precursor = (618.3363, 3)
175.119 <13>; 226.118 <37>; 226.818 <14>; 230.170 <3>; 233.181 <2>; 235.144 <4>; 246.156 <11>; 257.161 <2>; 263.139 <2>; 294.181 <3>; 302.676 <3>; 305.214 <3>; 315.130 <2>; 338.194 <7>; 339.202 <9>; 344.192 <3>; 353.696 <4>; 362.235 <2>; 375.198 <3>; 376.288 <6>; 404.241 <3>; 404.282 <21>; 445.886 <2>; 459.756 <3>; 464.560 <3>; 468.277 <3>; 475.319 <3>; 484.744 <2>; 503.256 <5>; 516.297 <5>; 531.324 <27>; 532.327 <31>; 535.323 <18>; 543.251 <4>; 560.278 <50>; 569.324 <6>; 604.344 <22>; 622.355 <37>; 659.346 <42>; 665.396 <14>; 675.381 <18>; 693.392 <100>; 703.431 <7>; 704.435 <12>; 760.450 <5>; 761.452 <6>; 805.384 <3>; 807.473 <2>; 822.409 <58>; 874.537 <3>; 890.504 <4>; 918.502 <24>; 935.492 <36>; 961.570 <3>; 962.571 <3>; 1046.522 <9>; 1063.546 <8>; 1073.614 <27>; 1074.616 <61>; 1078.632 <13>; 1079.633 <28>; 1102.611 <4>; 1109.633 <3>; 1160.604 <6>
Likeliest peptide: [TMTpro]-VMSAPQLYVGQEAR - confident
Chemical formula: C75[13C]7H134N20[15N]2O24S
Share of listed intensity explained: 65%
Bonds covered: 13 of 13
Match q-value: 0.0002
Precursor neutral mass: 1851.987 Da
Residues the ladder does not order: none
Peak assignments:
m/z 175.12: y1
m/z 226.12: internal PQ
m/z 235.14: internal YV-CO
m/z 246.16: y2
m/z 263.14: internal YV
m/z 305.21: tag ion
m/z 315.13: internal GQE
m/z 339.20: internal PQL
m/z 375.20: y3
m/z 376.29: a1
m/z 404.28: b1
m/z 503.26: y4
m/z 535.32: b2
m/z 543.25: y5-NH3
m/z 560.28: y5
m/z 604.34: b3-H2O
m/z 622.36: b3
m/z 659.35: y6
m/z 665.40: a4
m/z 675.38: b4-H2O
m/z 693.39: b4
m/z 805.38: y7-NH3
m/z 822.41: y7
m/z 890.50: a6
m/z 918.50: b6
m/z 935.49: y8
m/z 1046.52: y9-NH3
m/z 1063.55: y9
m/z 1160.60: y10

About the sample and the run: Proteins were digested with trypsin. The mass spectrometer used for acquisition was Orbitrap Fusion Lumos.